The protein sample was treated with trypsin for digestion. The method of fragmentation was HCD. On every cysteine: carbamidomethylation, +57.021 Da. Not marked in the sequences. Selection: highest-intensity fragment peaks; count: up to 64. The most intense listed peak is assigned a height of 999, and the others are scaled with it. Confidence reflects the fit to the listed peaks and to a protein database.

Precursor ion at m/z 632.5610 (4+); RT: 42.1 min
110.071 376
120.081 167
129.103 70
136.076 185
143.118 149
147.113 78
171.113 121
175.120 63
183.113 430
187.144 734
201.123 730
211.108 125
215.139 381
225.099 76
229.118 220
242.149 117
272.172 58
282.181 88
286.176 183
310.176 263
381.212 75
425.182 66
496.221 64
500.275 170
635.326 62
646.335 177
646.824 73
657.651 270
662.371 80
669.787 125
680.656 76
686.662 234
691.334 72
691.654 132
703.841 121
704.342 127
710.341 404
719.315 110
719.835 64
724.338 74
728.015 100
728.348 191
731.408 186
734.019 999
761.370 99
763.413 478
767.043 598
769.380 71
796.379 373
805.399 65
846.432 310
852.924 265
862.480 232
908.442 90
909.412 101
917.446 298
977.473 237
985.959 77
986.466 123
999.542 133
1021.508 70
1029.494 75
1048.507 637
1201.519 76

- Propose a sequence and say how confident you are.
  EVVAASHELGQDYEHVTMLRDK, probability 99%

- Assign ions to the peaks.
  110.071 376 imm(H)
120.081 167 ?
129.103 70 y1-18
136.076 185 imm(Y)
143.118 149 int VA-28
147.113 78 y1
171.113 121 int VA
175.120 63 ?
183.113 430 ?
187.144 734 ?
201.123 730 a2
211.108 125 b2-18
215.139 381 ?
225.099 76 int SH
229.118 220 b2
242.149 117 int VAA
272.172 58 ?
282.181 88 ?
286.176 183 ?
310.176 263 b3-18
381.212 75 b4-18
425.182 66 ?
496.221 64 ?
500.275 170 y8(2+)
635.326 62 ?
646.335 177 ?
646.824 73 ?
657.651 270 y16(3+)
662.371 80 y5
669.787 125 ?
680.656 76 ?
686.662 234 y17(3+)
691.334 72 ?
691.654 132 ?
703.841 121 y11(2+)
704.342 127 y11(2+)+i
710.341 404 y18(3+)
719.315 110 ?
719.835 64 ?
724.338 74 ?
728.015 100 ?
728.348 191 ?
731.408 186 ?
734.019 999 y19(3+)
761.370 99 ?
763.413 478 y6
767.043 598 y20(3+)
769.380 71 ?
796.379 373 y13(2+)
805.399 65 ?
846.432 310 ?
852.924 265 y14(2+)
862.480 232 y7
908.442 90 y15-18(2+)
909.412 101 ?
917.446 298 y15(2+)
977.473 237 ?
985.959 77 ?
986.466 123 ?
999.542 133 y8
1021.508 70 ?
1029.494 75 y17(2+)
1048.507 637 ?
1201.519 76 ?

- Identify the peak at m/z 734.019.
  m/z 734.019 is assigned as y19(3+), that is, the last 19 residues (AASHELGQDYEHVTMLRDK), charge 3+.

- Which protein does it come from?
  Spectrin beta chain, non-erythrocytic 2 (SPTBN2, O15020, Homo sapiens), residues 1714 to 1735 (other genes whose proteins hold it: 1).